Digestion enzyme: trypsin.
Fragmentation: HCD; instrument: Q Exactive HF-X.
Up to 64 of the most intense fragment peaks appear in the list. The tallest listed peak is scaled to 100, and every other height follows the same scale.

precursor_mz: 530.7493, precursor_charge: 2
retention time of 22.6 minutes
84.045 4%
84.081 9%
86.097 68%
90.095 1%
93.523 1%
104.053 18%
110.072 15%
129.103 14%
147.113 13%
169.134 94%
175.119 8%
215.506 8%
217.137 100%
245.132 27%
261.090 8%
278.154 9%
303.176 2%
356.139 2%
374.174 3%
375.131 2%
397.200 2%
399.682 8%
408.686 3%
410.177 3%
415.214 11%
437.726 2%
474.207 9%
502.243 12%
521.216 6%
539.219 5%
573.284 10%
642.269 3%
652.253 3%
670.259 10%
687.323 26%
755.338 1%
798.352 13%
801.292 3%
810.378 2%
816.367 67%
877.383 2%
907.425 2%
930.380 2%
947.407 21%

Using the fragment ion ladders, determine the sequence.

At charge 2+, a precursor m/z of 530.7493 gives a neutral mass of 1059.484 Da.

With water plus a proton (19.018) as the starting point, the y ladder from the C-terminus reads:
y1 147.113: +128.095 = K
y2 278.154: +131.041 = M
y3 415.214: +137.060 = H
y4 502.243: +87.029 = S
y5 573.284: +71.041 = A
y6 687.323: +114.039 = N
y7 816.367: +129.044 = E
y8 947.407: +131.040 = M
Gap from the last y ion to MH+: 113.08 = L/I

b ions, from the N-terminus, starting at a proton (1.007):
b2 245.132: +244.125 = a gap consistent with F + P, or L/I + M
b3 374.174: +129.042 = E

Match = LMENASHMK, mass (calc.) = 1059.484 Da. The steps do not tell L from I, so the letters chosen there are not shown by the ladders.

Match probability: 99%
Fragment ions:
y1: 147.113
y2: 278.154
y3: 415.214
y4: 502.243
y5: 573.284
y6: 687.323
y7: 816.367
y7++: 408.686
y8: 947.407
y8++: 474.207
b2: 245.132
b3: 374.174
y1-H2O: 129.103
y3-H2O: 397.200
y7-H2O: 798.352
y7-H2O++: 399.682
y8-NH3: 930.380
a2: 217.137
int. ME: 261.090
int. SHM: 356.139
int. MEN: 375.131
int. NASH: 410.177
imm(E-H2O): 84.045
imm(K-NH3): 84.081
imm(L/I): 86.097
imm(M): 104.053
imm(H): 110.072